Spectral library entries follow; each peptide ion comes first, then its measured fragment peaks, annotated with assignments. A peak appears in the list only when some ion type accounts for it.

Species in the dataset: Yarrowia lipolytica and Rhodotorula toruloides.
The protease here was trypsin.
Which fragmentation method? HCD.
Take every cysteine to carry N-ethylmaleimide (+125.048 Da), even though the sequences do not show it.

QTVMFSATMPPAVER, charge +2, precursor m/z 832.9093
668.3765/100 "y6"
1336.6449/71 "y12"
1205.6096/59 "y11"
1058.5331/54 "y10"
900.4659/50 "y8"
971.5135/48 "y9"
823.9061/44 "p-H2O 2+"
311.1718/40 "b3-H2O"
799.4124/33 "y7"
Match confidence: very strong

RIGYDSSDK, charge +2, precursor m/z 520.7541
147.1116/100 "y1"
605.3032/92 "b5"
129.1012/86 "y1-H2O"
436.2032/86 "y4"
130.0851/55 "y1-NH3"
262.1388/49 "y2"
894.3937/35 "b8"
779.3671/20 "b7"
349.1715/16 "y3"
878.3755/15 "b8-NH3 isotope"
877.3765/14 "b8-NH3"
588.2797/13 "b5-NH3"
490.2774/10 "b4"
244.1283/10 "y2-H2O"
692.3414/9 "b6"
751.3729/8 "a7"
418.1933/7 "y4-H2O"
270.1904/7 "b2"
462.2814/6 "a4"
245.1106/6 "y2-NH3"
136.0740/5 "immonium Y"
242.1972/5 "a2"
327.2126/5 "b3"
551.2277/5 "y5"
112.0865/3 "immonium R-NH3"
Match confidence: very strong

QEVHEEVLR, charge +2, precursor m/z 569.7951
561.2828/100 "p-NH3 2+"
560.7900/84 "p-H2O 2+"
782.4132/21 "y6"
391.7105/16 "y6 2+"
645.3556/16 "y5"
881.4810/12 "y7"
175.1181/11 "y1"
441.2449/9 "y7 2+"
258.1075/7 "b2"
516.3142/6 "y4"
357.1750/4 "b3"
110.0707/4 "immonium H"
240.0972/4 "b2-H2O"
387.2699/3 "y3"
230.1127/3 "a2"
339.1654/3 "b3-H2O"
735.2882/3 "b6-NH3"
477.2098/2 "b4-NH3"
606.2538/2 "b5-NH3"
834.3589/2 "b7-NH3"
505.7650/2 "y8 2+"
1010.5253/2 "y8"
496.7613/2 "y8-H2O 2+"
288.2015/2 "y2"
237.1325/1 "internal VH"
833.3737/1 "b7-H2O"
158.0921/1 "y1-NH3"
946.4487/1 "b8-H2O"
476.2233/1 "b4-H2O"
Match confidence: very strong

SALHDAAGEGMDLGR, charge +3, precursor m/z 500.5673
648.3129/100 "y6"
460.2501/98 "y4"
723.3395/52 "b8"
345.2235/52 "y3"
666.3201/34 "b7"
909.4035/34 "b10"
175.1178/30 "y1"
110.0703/28 "immonium H"
591.2888/27 "y5"
595.2833/26 "b6"
131.0804/24 "a2"
232.1392/24 "y2"
159.0750/21 "b2"
852.3797/18 "b9"
187.0698/17 "internal DA"
524.2447/13 "b5"
834.3782/12 "y8"
494.5684/11 "p-H2O 3+"
777.3533/10 "y7"
244.0919/10 "internal GEG"
254.1484/8 "b3-H2O"
446.1989/7 "b10-H2O 2+"
Match confidence: very strong